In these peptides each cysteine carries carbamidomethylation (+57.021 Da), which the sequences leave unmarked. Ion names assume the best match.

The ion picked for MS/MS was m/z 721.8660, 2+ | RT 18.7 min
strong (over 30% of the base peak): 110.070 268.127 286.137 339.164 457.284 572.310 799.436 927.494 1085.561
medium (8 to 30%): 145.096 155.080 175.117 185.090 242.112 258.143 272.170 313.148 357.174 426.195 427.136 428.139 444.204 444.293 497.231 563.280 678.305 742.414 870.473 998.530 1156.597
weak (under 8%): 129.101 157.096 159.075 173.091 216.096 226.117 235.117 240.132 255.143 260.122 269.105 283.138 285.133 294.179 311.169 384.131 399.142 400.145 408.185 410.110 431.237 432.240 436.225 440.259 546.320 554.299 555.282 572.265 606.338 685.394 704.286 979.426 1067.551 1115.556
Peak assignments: 457.284 y4, 927.494 y10, 286.137 int GID, 1085.561 y12, 799.436 y8, 572.310 y5, 998.530 y11, 272.170 y2, 242.112 int TAS-H2O, 870.473 y9, 1156.597 y13, 175.117 y1, 742.414 y7, 255.143 y2-NH3, 440.259 y4-NH3, 260.122 int TAS, 555.282 y5-NH3, 685.394 y6, 554.299 y5-H2O, 216.096 int SAG, 1067.551 y12-H2O
Suggested sequence: [Carbamyl]-AATASAGAGGIDGKPR
Assignment confidence: 0.90
PTMs: carbamylation on the N-terminus | Chemical formula: C58H99N21O22 | Intensity explained: 47% | Backbone bonds with an ion: 12 of 15 | From protein: Mitochondrial 2-oxoglutarate/malate carrier protein (SLC25A11, Q02978) | Protein positions: 2-17 | Organism: Homo sapiens | Observed mass: 1441.717 Da

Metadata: Sample from Homo sapiens. Conditions of this sample: clinical group: histologically normal; time: adult; material: CD4+ T cells; extract: basic reversed-phase peptide fractionation; method: basic reversed-phase fractionation, LTQ Orbitrap Velos; fraction: 11. The digest was prepared with trypsin. Which fragmentation method? HCD.